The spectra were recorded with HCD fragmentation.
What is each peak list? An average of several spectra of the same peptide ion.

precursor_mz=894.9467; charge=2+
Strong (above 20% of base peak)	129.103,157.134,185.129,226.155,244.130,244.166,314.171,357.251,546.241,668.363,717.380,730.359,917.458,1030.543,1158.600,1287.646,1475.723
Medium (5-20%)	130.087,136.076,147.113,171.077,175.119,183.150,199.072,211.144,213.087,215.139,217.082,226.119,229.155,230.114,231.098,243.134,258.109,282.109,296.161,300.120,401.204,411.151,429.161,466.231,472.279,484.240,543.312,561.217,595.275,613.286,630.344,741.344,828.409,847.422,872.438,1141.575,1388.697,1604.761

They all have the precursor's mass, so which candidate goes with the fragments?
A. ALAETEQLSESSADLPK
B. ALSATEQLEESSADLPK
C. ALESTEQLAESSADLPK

Result: C, ALESTEQLAESSADLPK. Tally of matched b and y ions: 9 for A, 9 for B and 18 for C.

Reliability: 0.99
Fragment assignments: 129.103 y1-H2O+ | 130.087 y1-NH3+ | 147.113 y1+ | 157.134 a2+ | 183.150 int. LP-CO | 185.129 b2+ | 199.072 int. ES-H2O | 211.144 int. LP | 213.087 int. TE-H2O | 215.139 int. LE-CO | 217.082 int. ES | 226.155 y2-H2O+ | 230.114 int. EQ-CO | 231.098 int. TE | 243.134 int. LE | 244.166 y2+ | 258.109 int. EQ | 296.161 b3-H2O+ | 314.171 b3+ | 357.251 y3+ | 401.204 b4+ | 472.279 y4+ | 484.240 b5-H2O+ | 543.312 y5+ | 613.286 b6-H2O+ | 630.344 y6+ | 717.380 y7+ | 741.344 b7-H2O+ | 828.409 y8-H2O+ | 872.438 b8+ | 917.458 y9+ | 1030.543 y10+ | 1158.600 y11+ | 1287.646 y12+ | 1388.697 y13+ | 1475.723 y14+ | 1604.761 y15+